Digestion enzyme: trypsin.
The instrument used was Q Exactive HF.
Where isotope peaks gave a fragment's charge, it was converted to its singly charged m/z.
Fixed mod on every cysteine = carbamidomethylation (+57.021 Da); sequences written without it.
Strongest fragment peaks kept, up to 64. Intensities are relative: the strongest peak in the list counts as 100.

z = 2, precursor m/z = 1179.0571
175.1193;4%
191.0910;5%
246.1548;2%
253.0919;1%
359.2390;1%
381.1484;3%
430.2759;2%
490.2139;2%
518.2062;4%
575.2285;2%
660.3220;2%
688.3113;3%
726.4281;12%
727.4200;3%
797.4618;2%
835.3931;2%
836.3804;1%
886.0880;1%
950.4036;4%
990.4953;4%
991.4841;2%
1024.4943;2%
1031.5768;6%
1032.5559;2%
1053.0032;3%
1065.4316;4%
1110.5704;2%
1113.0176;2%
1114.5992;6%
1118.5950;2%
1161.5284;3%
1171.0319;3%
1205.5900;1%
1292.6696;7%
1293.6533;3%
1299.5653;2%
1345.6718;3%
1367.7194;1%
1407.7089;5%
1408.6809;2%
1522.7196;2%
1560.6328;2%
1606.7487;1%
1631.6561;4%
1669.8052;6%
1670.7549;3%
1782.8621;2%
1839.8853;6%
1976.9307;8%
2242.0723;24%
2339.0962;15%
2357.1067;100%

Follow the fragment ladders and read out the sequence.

The precursor m/z of 1179.0571 at charge 2+ translates to a neutral mass of 2356.100 Da.

Reading from the C-terminal end, the y series starts at water plus a proton (19.018):
y1 175.1193: +156.1015 = R
y2 246.1548: +71.0355 = A
y3 359.2390: +113.0842 = L/I
y4 430.2759: +71.0369 = A
y ion 726.4281: +296.1522 = residues left unassigned
y ion 797.4618: +71.0337 = A
y ion 1031.5768: +234.1150 = tentatively A + Y, or F + S, or H + P, order unknown
y ion 1118.5950: +87.0182 = S
y ion 1292.6696: +174.0746 = tentatively S + S
y ion 1407.7089: +115.0393 = D
y ion 1522.7196: +115.0107 = D
y ion 1669.8052: +147.0856 = F
y ion 2242.0723: +572.2671 = residues left unassigned
How far from the last y ion to MH+? 115.03 = D

Reading the b ions from the N-terminus, with a proton (1.007) as the start:
b2 253.0919: +252.0846 = tentatively D + H, order unknown
b ion 381.1484: +128.0565 = tentatively Q, or A + G, order unknown
b ion 518.2062: +137.0578 = H
b ion 575.2285: +57.0223 = G
b ion 688.3113: +113.0828 = L/I
b ion 835.3931: +147.0818 = F
b ion 950.4036: +115.0105 = D
b ion 1065.4316: +115.0280 = D
b ion 1560.6328: +495.2012 = residues left unassigned
b ion 1631.6561: +71.0233 = A

Between the cleavages of b 253.0919 and y 2242.0723, by the precursor mass: 137.05 = H

Combined: DH<128.0565>HGLFDD<174.0746>S<234.1150>A<296.1522>ALAR. These steps give only the mass of each gap. Read L as L or I.

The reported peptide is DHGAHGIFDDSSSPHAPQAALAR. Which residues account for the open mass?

GA weighs 128.059, for the gap of 128.0565.
SS weighs 174.064, for the gap of 174.0746.
PH weighs 234.112, for the gap of 234.1150.
PQA weighs 296.148, for the gap of 296.1522.
Its calculated mass is 2356.094 Da, and the precursor gives 2356.100.

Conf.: 0.99
Interpreted peaks: 175.1193 y1+ | 246.1548 y2+ | 359.2390 y3+ | 430.2759 y4+ | 726.4281 y7+ | 797.4618 y8+ | 1031.5768 y10+ | 1118.5950 y11+ | 1292.6696 y13+ | 1407.7089 y14+ | 1522.7196 y15+ | 1669.8052 y16+ | 1782.8621 y17+ | 1839.8853 y18+ | 1976.9307 y19+ | 1024.4943 y20++ | 1053.0032 y21++ | 2242.0723 y22+ | 253.0919 b2+ | 381.1484 b4+ | 518.2062 b5+ | 575.2285 b6+ | 688.3113 b7+ | 835.3931 b8+ | 950.4036 b9+ | 1065.4316 b10+ | 1560.6328 b15+ | 1631.6561 b16+ | 1113.0176 y22-NH3++ | 490.2139 a5+ | 660.3220 a7+